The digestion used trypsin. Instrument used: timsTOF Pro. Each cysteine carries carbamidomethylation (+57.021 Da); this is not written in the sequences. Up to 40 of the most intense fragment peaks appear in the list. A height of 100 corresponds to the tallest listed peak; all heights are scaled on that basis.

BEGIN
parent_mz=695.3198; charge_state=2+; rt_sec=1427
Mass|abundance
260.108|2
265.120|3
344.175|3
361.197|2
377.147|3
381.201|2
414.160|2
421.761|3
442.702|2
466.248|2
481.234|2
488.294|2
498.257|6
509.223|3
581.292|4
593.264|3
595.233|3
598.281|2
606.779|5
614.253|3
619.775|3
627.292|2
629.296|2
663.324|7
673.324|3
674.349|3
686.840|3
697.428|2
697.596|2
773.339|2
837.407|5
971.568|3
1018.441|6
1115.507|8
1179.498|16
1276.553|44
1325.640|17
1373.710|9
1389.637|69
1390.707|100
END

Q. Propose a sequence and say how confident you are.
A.
#1 LPYDQQM[Oxidation]HWR - 99%

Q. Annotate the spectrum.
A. 344.18 (y2-NH3+) | 361.20 (y2+) | 481.23 (y3-NH3+) | 498.26 (y3+) | 581.29 (y4-CH4SO+) | 663.32 (parent-CH4SO++) | 837.41 (y6-CH4SO+) | 1115.51 (y8-CH4SO+) | 1179.50 (y8+) | 1276.55 (y9+) | 1389.64 (parent+)

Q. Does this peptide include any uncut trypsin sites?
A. No missed cleavages.

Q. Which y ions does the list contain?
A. y2, y3, y8 and y9.

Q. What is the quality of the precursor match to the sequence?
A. Against the calculated m/z of 695.3221, the error is -3.2 ppm.

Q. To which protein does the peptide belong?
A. 3-methylmercaptopropionyl-CoA ligase (CCNA_00970, A0A0H3C895), residues 355 to 364.